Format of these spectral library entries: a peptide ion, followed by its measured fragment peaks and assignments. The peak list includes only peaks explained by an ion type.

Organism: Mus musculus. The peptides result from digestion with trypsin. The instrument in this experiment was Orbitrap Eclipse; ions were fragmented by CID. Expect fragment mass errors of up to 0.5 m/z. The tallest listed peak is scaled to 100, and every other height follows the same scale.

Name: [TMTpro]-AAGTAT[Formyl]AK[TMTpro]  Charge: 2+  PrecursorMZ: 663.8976
mass:348.2 ab:13 label:a1
mass:376.3 ab:66 label:b1
mass:377.2 ab:9 label:b1 13C
mass:447.4 ab:47 label:b2
mass:451.4 ab:41 label:y1
mass:452.4 ab:11 label:y1 13C
mass:504.3 ab:19 label:b3
mass:522.3 ab:23 label:y2
mass:523.4 ab:10 label:y2 13C
mass:605.3 ab:31 label:b4
mass:651.5 ab:6 label:y3
mass:655.0 ab:53 label:parent-H2O^2
mass:676.4 ab:30 label:b5
mass:805.4 ab:21 label:b6
mass:823.4 ab:15 label:y5
mass:876.4 ab:20 label:b7
mass:880.5 ab:60 label:y6
mass:951.5 ab:100 label:y7
mass:952.4 ab:9 label:y7 13C
Est. probability: 90%

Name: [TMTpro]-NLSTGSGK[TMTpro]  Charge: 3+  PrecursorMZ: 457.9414
mass:298.3 ab:13 label:y3^2
mass:317.8 ab:25 label:y4-H2O^2
mass:326.7 ab:13 label:y4^2
mass:351.8 ab:14 label:b4-H2O^2
mass:368.3 ab:21 label:y5-H2O^2
mass:377.2 ab:16 label:y5^2
mass:380.4 ab:25 label:b5-H2O^2
mass:389.3 ab:15 label:b5^2
mass:432.9 ab:67 label:b6^2
mass:451.2 ab:11 label:y1
mass:451.9 ab:100 label:parent-H2O^3
mass:508.3 ab:44 label:y2
mass:509.4 ab:7 label:y2 13C
mass:532.3 ab:8 label:b2
mass:595.3 ab:9 label:y3
mass:596.2 ab:3 label:y3 13C
mass:619.3 ab:15 label:b3
mass:620.5 ab:4 label:b3 13C
mass:720.4 ab:15 label:b4
mass:777.4 ab:6 label:b5
Est. probability: 99%

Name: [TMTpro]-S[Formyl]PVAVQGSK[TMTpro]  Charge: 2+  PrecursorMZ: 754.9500
mass:451.1 ab:32 label:y1
mass:545.4 ab:33 label:y8^2
mass:616.4 ab:100 label:b3
mass:687.2 ab:15 label:b4
mass:723.2 ab:79 label:y4
mass:724.0 ab:38 label:y4 13C
mass:745.8 ab:76 label:parent-H2O^2
mass:893.4 ab:26 label:y6
mass:1040.4 ab:47 label:b8-H2O
mass:1058.3 ab:44 label:b8
Est. probability: 90%